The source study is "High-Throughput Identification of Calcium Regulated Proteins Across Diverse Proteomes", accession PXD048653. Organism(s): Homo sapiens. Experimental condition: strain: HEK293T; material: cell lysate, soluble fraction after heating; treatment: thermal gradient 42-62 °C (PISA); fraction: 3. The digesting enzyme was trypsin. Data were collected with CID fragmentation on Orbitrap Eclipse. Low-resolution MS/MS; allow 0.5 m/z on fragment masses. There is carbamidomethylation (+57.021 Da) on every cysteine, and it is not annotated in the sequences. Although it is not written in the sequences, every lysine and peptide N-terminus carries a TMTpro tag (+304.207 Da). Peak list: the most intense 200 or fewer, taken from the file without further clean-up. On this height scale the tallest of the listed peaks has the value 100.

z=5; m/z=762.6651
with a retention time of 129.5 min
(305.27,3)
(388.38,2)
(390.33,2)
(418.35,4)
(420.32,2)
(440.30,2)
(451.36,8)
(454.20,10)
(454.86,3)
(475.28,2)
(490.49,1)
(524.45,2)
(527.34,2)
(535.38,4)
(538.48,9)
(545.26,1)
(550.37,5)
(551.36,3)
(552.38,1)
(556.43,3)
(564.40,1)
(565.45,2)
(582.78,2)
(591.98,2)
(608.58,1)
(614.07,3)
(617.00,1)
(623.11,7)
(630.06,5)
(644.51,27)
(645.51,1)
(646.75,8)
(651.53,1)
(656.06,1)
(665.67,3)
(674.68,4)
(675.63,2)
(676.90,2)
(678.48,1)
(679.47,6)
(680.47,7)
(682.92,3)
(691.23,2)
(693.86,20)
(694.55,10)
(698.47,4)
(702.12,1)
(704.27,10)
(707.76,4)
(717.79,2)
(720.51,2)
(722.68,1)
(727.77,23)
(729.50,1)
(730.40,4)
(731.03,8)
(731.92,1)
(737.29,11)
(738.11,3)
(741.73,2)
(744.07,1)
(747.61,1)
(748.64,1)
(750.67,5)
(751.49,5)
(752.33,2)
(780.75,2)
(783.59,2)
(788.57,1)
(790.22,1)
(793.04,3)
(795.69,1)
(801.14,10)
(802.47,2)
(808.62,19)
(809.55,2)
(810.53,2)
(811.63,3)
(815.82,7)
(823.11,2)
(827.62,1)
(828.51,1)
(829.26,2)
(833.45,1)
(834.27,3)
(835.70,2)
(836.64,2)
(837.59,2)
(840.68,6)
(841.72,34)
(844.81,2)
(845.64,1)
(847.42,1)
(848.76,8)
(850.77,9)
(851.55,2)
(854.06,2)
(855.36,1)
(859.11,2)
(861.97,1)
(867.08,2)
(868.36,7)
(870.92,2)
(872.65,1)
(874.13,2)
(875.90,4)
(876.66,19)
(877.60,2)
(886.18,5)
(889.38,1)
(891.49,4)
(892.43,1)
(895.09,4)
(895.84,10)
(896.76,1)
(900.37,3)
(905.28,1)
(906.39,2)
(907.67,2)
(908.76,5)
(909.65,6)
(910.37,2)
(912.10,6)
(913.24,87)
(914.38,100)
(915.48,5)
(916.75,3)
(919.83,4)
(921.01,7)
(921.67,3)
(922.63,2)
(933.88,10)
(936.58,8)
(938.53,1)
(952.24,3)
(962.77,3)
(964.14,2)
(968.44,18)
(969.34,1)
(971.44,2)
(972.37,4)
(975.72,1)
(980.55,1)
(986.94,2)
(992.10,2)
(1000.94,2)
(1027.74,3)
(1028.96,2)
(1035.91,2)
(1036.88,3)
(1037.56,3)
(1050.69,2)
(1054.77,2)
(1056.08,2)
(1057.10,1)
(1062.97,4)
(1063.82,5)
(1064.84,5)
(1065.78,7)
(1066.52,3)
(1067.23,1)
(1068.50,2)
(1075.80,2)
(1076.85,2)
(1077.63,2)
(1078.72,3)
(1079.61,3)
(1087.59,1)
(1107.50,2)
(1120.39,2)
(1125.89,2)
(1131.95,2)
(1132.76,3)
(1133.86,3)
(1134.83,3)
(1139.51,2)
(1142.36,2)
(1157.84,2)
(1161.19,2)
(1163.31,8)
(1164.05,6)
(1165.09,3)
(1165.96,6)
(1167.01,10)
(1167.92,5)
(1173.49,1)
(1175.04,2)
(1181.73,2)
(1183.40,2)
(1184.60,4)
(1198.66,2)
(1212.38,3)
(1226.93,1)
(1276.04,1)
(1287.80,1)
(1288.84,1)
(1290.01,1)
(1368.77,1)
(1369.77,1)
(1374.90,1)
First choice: IGKPAPDFKATAVVDGAFKEVK
P(correct): 99%
Elemental formula: C146[13C]35H295N31[15N]10O45; Matched intensity: 22%; Bond coverage: 11 of 21; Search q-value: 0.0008; Taxon: Homo sapiens; Neutral mass: 3808.289 Da; Order not shown by the fragments: P4-A5, P6-D7, F8-A12, V14-D15, G16-K19
Annotated peaks:
390.33: a1
418.35: b1
451.36: y1
454.20: b3++
475.28: b2
538.48: b5++
550.37: y2
644.51: b7++
679.47: y3
693.86: y7++
704.27: b12+++
737.29: b13+++
801.14: y9++
808.62: b15+++
841.72: y15+++
850.77: y10++
968.44: y19+++